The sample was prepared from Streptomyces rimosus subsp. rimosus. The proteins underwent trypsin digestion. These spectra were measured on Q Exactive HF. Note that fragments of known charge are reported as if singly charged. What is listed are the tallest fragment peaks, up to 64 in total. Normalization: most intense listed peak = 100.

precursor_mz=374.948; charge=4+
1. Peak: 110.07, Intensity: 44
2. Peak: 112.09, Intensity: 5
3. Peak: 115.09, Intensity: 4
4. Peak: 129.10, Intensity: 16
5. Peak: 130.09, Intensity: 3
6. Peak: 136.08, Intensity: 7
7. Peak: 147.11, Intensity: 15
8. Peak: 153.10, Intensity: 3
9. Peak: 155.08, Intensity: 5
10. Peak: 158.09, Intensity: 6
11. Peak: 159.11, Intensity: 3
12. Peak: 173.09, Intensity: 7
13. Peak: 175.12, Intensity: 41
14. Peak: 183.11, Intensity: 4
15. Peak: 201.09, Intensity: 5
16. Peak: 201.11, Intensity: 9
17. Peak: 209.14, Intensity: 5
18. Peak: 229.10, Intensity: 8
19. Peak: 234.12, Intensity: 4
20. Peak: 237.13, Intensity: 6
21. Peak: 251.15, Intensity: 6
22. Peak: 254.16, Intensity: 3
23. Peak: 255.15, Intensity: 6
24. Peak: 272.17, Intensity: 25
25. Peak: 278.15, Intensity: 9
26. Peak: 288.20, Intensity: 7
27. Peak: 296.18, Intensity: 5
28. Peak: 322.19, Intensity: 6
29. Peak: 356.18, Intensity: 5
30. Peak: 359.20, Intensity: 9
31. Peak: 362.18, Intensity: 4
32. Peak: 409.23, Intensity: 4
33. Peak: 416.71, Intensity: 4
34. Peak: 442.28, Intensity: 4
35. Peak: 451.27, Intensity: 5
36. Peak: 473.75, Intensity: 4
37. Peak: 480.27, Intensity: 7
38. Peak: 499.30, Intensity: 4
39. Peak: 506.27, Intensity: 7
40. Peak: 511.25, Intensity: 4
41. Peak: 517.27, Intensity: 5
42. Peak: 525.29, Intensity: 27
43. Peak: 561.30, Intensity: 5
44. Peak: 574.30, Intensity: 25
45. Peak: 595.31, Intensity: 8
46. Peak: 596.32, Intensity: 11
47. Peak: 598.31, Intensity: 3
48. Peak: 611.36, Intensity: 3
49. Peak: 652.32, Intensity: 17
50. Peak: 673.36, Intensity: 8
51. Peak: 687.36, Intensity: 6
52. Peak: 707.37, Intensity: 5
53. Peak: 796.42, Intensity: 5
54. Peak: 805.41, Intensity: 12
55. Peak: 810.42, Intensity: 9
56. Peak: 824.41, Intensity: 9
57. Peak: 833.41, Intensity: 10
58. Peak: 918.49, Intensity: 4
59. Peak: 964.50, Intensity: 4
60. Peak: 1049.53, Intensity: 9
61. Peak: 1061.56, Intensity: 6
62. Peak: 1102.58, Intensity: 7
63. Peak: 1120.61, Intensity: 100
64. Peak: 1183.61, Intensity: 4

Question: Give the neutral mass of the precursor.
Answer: M = (m/z − 1.00728) × 4 = 1495.763 Da.

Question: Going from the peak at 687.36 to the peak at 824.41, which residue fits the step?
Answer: Difference 137.05, in line with histidine (H) (residue mass 137.06).

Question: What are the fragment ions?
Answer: 175.12 -> y1; 272.17 -> y2; 359.20 -> y3; 517.27 -> y5; 574.30 -> y6; 673.36 -> y7; 810.42 -> y8; 1183.61 -> y11; 201.09 -> b2; 687.36 -> b6; 824.41 -> b7; 158.09 -> y1-NH3; 254.16 -> y2-H2O; 255.15 -> y2-NH3; 1049.53 -> b10-H2O; 173.09 -> a2; 796.42 -> a7; 511.25 -> internal HVHH; 110.07 -> immonium H; 112.09 -> immonium R-NH3

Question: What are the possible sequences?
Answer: AELHVHHVGSASPR
P(correct): 99%

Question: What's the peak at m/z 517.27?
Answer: For m/z 517.27, the assignment is y5: the last 5 residues (SASPR), charge 1+.